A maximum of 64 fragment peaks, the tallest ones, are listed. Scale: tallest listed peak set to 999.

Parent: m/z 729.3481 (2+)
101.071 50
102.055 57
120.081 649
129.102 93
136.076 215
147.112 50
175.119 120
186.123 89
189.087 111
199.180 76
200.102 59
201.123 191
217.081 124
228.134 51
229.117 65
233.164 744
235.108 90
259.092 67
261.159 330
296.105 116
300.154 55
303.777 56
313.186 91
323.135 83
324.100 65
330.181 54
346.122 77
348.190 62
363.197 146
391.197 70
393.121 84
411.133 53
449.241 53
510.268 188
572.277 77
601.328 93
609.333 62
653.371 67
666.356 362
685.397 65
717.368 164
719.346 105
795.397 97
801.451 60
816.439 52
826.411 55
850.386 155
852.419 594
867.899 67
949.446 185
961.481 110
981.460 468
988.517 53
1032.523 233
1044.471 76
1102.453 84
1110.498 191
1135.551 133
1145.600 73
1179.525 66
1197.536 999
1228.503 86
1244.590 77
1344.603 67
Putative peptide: LFSEEGEGVFSTR, 99%
Monoisotopic mass: 1456.6834 Da
Precursor mass error: -1.2 ppm
Backbone bonds with an ion: 11 of 12
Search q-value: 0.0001
Annotated peaks: [(1197.536, "y11"), (233.164, "a2"), (120.081, "imm. F"), (852.419, "y8"), (981.460, "y9"), (666.356, "y6"), (261.159, "b2"), (1110.498, "y10"), (510.268, "y4"), (363.197, "y3"), (217.081, "int. SE"), (175.119, "y1"), (189.087, "int. ST"), (795.397, "y7"), (235.108, "int. FS"), (346.122, "int. SEE"), (391.197, "int. GVFS"), (1344.603, "y12"), (259.092, "int. EE"), (1179.525, "y11-H2O"), (348.190, "b3"), (609.333, "y5"), (102.055, "imm. E"), (330.181, "b3-H2O")]

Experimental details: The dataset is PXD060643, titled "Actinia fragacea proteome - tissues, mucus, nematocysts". Taxonomy: Actinia fragacea. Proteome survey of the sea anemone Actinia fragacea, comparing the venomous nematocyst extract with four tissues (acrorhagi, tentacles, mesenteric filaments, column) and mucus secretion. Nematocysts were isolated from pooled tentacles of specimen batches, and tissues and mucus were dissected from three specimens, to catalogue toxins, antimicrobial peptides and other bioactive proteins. Recorded for this sample: material: nematocysts; extract: SDT buffer protein extract, trypsin digest. The digesting enzyme was trypsin. Mass spectrometer: Q Exactive HF.